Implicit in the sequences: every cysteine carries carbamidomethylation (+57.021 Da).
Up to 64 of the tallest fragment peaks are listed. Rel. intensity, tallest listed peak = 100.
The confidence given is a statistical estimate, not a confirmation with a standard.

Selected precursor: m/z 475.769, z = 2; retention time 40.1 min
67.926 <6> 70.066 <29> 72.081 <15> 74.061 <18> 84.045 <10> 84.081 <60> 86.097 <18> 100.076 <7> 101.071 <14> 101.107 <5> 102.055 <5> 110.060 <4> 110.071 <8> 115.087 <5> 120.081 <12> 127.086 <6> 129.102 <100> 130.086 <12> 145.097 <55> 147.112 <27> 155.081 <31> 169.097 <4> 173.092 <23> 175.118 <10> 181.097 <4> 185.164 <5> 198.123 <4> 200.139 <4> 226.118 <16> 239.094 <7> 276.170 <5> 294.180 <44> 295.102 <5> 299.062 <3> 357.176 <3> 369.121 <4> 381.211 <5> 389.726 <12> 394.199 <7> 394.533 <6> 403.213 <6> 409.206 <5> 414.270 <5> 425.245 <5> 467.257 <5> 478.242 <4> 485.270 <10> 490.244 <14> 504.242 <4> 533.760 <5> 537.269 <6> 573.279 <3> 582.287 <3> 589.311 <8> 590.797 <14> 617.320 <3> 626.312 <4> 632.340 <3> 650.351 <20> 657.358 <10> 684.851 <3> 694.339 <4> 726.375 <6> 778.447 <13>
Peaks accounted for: [(129.10, "y1-H2O"), (84.08, "immonium K-NH3"), (145.10, "a2"), (294.18, "y2"), (155.08, "b2-H2O"), (147.11, "y1"), (173.09, "b2"), (650.35, "y5"), (74.06, "a1"), (86.10, "immonium L/I"), (101.07, "immonium Q"), (778.45, "y6"), (130.09, "y1-NH3"), (120.08, "immonium F"), (389.73, "y6 2+"), (485.27, "internal KLQD"), (84.05, "immonium Q-NH3"), (657.36, "b6"), (394.20, "b7-NH3 2+"), (537.27, "y4"), (414.27, "b4"), (467.26, "p-NH3 2+"), (425.25, "y7 2+"), (409.21, "y3"), (381.21, "y6-NH3 2+"), (101.11, "immonium K"), (276.17, "y2-H2O"), (504.24, "internal LQDF"), (200.14, "internal AK"), (357.18, "internal LQD"), (632.34, "y5-H2O")]
Candidates:
- TAKLQDFK	0.99
Chemical formula: C43H71N11O13
Matched intensity: 70%
Observed mass: 949.523 Da
Likely co-fragmented peptide: ATAPQTQHVSPMR, 3+, precursor 475.24. Ions: y1 175.12, y3 403.21, y4 490.24, y5 589.31, y6 726.38

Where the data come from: The study's record names Homo sapiens and Mus musculus. The protease used was trypsin. Run on Q Exactive.